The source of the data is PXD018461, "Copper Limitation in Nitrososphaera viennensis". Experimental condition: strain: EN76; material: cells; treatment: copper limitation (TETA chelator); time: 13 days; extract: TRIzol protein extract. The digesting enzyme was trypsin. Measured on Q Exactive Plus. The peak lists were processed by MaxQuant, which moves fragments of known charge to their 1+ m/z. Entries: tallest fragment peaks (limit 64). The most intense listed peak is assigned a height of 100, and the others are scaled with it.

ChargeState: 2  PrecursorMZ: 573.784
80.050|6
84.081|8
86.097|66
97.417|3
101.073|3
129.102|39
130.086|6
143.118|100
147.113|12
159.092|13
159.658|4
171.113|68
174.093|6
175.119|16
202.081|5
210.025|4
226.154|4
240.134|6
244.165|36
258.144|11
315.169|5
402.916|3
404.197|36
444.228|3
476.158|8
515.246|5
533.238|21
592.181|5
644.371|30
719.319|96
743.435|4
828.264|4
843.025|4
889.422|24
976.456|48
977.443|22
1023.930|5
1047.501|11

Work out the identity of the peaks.
147.113: y1 +K | 244.165: y2 +P | 404.197: y3 +C[+57.0215] | 533.238: y4 +E | 719.319: y5 +W | 889.422: y7 +GI | 976.456: y8 +S | 1047.501: y9 +A | 171.113: b2 +VA | 258.144: b3 +S | 315.169: b4 +G | 129.102: y1-18 | 130.086: y1-17 | 226.154: y2-18 | 515.246: y9-18^2+ | 240.134: b3-18 | 143.118: a2 | 476.158: int(WEC[+57.0215]) | 84.081: immonium K-17 | 86.097: immonium L/I | 159.092: immonium W

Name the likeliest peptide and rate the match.
VASGIWEC[+57.0215]PK
Est. probability: 0.99
Close rivals: none

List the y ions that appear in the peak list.
y1, y2, y3, y4, y5, y7, y8 and y9.

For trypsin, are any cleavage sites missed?
No, none.

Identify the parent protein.
50S ribosomal protein L37Ae (rpl37ae, A0A060HFQ1), residues 40 to 49.

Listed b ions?
b2, b3 and b4.